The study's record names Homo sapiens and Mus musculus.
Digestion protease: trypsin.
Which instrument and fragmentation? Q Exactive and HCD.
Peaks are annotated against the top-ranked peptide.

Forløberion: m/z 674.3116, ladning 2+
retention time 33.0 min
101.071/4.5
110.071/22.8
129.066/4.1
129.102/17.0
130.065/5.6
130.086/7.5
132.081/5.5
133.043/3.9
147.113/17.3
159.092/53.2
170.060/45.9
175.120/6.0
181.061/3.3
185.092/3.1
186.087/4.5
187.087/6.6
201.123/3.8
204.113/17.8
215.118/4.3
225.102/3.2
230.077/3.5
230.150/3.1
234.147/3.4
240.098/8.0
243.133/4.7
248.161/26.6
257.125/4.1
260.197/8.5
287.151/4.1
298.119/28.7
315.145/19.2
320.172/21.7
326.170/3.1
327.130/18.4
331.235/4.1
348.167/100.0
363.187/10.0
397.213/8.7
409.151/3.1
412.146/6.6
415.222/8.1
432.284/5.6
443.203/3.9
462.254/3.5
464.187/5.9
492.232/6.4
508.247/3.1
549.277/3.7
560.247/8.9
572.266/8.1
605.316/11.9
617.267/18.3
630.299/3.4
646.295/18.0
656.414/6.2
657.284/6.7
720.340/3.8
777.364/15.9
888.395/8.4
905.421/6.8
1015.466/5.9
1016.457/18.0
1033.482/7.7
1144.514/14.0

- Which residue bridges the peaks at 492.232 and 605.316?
  A gap of 113.084 fits leucine or isoleucine (L/I), residue mass 113.084.

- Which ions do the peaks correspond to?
  101.071 Imm-Q
129.102 y1-H2O
130.086 y1-NH3
147.113 y1
159.092 Imm-W
230.150 y2-H2O
248.161 y2
287.151 a2
298.119 b2-NH3
315.145 b2
363.187 y3
443.203 b3
492.232 y4
572.266 y10-H2O^2+
605.316 y5
720.340 y6
777.364 y7
888.395 y8-NH3
905.421 y8
1015.466 y9-H2O
1016.457 y9-NH3
1033.482 y9
1144.514 y10-NH3

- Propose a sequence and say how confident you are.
  WQQQGDLQ[Deamidated]DTK
Estimated probability: 0.99
Alternative assignments: none

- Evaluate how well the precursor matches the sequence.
  m/z calculated: 674.3124. Resulting error: -1.2 ppm.

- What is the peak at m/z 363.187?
  The annotation at m/z 363.187 is y3, which stands for the last 3 residues (DTK), charge 1+.

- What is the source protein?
  Secretogranin-1 (CHGB, P05060, Homo sapiens), residues 483 to 493.

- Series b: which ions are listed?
  b2 and b3.